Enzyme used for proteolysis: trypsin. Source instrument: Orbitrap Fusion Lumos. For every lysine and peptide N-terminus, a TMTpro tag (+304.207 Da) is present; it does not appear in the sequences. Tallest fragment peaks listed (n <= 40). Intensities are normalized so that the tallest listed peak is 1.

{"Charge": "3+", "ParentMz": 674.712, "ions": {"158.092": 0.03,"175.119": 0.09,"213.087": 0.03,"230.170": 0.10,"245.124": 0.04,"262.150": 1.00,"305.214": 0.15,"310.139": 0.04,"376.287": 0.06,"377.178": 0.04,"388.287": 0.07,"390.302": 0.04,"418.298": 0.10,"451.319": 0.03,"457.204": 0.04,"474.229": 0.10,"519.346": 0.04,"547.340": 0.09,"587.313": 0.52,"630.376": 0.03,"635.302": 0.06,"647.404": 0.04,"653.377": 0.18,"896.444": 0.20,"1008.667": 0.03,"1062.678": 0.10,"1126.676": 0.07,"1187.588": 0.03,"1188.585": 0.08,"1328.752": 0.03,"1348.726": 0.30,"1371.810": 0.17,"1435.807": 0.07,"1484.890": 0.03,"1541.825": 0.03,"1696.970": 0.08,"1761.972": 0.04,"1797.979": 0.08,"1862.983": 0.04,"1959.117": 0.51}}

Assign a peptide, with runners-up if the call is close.
LEM(+15.99)KPPDIPDSR [almost certain]

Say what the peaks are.
158.09: y1-NH3, 175.12: y1, 213.09: PD internal, 245.12: y2-NH3, 262.15: y2, 305.21: tag ion, 310.14: PPD internal, 377.18: y3, 390.30: a1, 418.30: b1, 457.20: y4-NH3, 474.23: y4, 519.35: a2, 547.34: b2, 587.31: y5, 630.38: b3-CH4SO, 635.30: PPDIPD internal, 653.38: precursor-CH4SO^3+, 896.44: y8, 1062.68: b4-CH4SO, 1126.68: b4, 1328.75: y9, 1371.81: b7-CH4SO, 1435.81: b7, 1484.89: b8-CH4SO, 1696.97: b10-CH4SO

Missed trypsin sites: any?
There are none.

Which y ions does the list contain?
y1, y2, y3, y4, y5, y8 and y9.

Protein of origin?
Titin (Ttn, A2ASS6), residues 9818 to 9829.

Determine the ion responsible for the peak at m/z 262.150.
m/z 262.150 is y2: the last 2 residues (SR), charge 1+.